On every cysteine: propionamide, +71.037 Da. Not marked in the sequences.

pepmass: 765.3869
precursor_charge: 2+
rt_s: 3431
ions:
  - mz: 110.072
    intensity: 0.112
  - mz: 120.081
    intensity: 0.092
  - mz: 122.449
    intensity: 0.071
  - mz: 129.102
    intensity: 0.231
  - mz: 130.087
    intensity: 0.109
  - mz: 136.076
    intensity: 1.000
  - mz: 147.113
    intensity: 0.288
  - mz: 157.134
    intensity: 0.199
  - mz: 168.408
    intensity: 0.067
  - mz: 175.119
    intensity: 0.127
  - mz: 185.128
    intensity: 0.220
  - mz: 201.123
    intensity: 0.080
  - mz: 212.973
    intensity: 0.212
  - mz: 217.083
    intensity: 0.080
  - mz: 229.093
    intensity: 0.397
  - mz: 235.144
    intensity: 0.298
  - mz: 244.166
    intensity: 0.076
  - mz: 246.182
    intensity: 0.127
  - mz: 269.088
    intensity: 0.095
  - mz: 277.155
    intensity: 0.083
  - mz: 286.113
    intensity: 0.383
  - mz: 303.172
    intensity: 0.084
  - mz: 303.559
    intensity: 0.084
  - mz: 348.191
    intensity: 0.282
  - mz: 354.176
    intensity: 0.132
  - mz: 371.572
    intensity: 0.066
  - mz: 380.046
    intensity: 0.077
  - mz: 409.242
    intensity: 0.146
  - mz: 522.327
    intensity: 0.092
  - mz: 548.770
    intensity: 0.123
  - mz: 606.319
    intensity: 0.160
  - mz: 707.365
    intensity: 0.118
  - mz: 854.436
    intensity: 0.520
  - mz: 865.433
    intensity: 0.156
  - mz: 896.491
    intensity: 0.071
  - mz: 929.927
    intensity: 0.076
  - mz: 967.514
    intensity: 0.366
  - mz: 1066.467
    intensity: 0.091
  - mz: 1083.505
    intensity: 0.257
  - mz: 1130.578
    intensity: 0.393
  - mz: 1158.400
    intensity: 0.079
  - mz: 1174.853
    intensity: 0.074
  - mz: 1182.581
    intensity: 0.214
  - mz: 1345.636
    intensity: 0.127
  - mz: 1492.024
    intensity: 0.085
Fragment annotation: 147.113 = y1 +K; 246.182 = y2 +V; 409.242 = y3 +Y; 522.327 = y4 +I; 865.433 = y7 +NND; 1083.505 = y8 +W[Dioxidation]; 1182.581 = y9 +V; 1345.636 = y10 +Y; 185.128 = b2 +LA; 348.191 = b3 +Y; 129.102 = y1-H2O; 130.087 = y1-NH3; 1066.467 = y8-NH3; 157.134 = a2; 229.093 = int NN; 277.155 = int IY; 136.076 = immonium Y
Match: LAYVW[Dioxidation]NNDIYVK (strong)
Chemical formula: C72H104N16O21
Calculated mass: 1528.7562 Da
Error: +2.0 ppm
Intensity explained: 49%
Bonds covered: 8 of 11
Protein: Dipeptidyl peptidase 4 (DPP4, P81425)
Location: 163-174
Organism: Bos taurus
Observed mass: 1528.759 Da
Order not fixed by the main ion series: L1-A2, N6-D8

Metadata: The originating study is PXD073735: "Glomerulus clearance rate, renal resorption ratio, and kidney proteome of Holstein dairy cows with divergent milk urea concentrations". Source species: Bos taurus. Enzyme used for proteolysis: trypsin. Data acquired on Q Exactive HF.